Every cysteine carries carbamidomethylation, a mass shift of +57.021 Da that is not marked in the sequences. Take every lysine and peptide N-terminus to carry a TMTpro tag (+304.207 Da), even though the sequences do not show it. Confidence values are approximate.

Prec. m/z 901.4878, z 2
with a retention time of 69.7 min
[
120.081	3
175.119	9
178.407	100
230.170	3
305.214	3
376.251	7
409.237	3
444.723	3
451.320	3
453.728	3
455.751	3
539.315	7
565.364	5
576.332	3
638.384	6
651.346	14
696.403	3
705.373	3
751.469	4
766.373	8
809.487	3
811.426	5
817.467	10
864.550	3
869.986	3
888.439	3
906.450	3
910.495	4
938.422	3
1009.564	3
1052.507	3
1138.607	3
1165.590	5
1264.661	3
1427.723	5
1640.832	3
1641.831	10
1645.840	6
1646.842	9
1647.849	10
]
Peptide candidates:
1. AYVLLGDDSFLER (prob. 0.99)
Error: +1.5 ppm | Intensity explained: 23% | Bond coverage: 8 of 12 | Protein match: ER degradation-enhancing alpha-mannosidase-like protein 3 (EDEM3, Q9BZQ6) | Residues: 302-314 | Taxon: Homo sapiens
Interpreted peaks: 175.119 (y1), 651.346 (y5), 766.373 (y6), 938.422 (y8), 376.251 (b1), 539.315 (b2), 638.384 (b3), 751.469 (b4), 864.550 (b5), 120.081 (imm. F), 305.214 (cleaved tag)

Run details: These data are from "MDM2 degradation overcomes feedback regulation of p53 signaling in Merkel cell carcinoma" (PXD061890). The origin of the sample is Homo sapiens. The proteins were cleaved with trypsin. How were the spectra acquired? On Orbitrap Fusion Lumos, using HCD.